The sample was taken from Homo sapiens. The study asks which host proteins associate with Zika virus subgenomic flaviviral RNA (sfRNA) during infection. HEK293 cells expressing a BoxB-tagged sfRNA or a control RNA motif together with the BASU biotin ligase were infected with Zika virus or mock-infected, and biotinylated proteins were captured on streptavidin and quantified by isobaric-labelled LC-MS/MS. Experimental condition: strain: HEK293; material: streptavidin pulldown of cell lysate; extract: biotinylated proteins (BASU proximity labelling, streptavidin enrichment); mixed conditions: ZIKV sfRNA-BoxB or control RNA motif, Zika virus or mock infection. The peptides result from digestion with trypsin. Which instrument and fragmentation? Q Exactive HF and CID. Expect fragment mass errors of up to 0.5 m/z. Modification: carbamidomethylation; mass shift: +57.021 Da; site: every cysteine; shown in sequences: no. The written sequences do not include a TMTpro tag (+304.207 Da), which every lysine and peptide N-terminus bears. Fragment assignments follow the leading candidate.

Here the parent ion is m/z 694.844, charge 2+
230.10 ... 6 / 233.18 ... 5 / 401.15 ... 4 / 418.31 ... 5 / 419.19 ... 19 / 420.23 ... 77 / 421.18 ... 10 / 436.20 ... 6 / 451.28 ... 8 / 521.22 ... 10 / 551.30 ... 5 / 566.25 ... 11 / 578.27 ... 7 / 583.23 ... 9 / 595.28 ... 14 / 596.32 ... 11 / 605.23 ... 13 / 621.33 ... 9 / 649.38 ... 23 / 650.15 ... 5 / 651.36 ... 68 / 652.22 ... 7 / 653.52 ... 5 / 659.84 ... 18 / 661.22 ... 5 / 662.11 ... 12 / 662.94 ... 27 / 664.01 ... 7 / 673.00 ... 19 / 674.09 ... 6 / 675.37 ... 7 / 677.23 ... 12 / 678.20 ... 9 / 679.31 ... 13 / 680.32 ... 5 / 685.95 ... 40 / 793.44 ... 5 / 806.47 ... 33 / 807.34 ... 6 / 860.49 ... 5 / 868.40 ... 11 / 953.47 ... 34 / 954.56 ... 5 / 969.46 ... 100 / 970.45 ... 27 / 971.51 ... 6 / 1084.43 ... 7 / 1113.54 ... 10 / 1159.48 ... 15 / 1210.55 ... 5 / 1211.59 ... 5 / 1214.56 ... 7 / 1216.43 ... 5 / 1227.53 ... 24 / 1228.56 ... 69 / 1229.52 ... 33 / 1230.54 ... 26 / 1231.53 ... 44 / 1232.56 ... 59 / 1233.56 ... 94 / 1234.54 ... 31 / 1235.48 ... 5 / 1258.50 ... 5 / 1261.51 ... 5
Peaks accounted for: 436.20 y3 +CTR; 583.23 y4 +F; 868.40 y7 +GDI; 969.46 y8 +T; 420.23 b1 +D; 521.22 b2 +T; 578.27 b3 +G; 806.47 b5 +DI; 953.47 b6 +F; 1113.54 b7 +C; 1214.56 b8 +T; 418.31 y3-18; 419.19 y3-17; 566.25 y4-17; 679.31 y5-17; 793.44 y6-18; 675.37 b4-18; 685.95 precursor-18(2+); 421.18 b1 M+1; 680.32 y5-17 M+1; 807.34 b5 M+1; 954.56 b6 M+1; 970.45 y8 M+1
Matches:
  DTGDIFCTR (very strong)
Modifications: only the fixed ones; Formula: C52[13C]7H94N14[15N]2O20S; Explained intensity: 38%; Cleavages seen: 7 of 8; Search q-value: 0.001; Organism: Homo sapiens; Observed mass: 1387.673 Da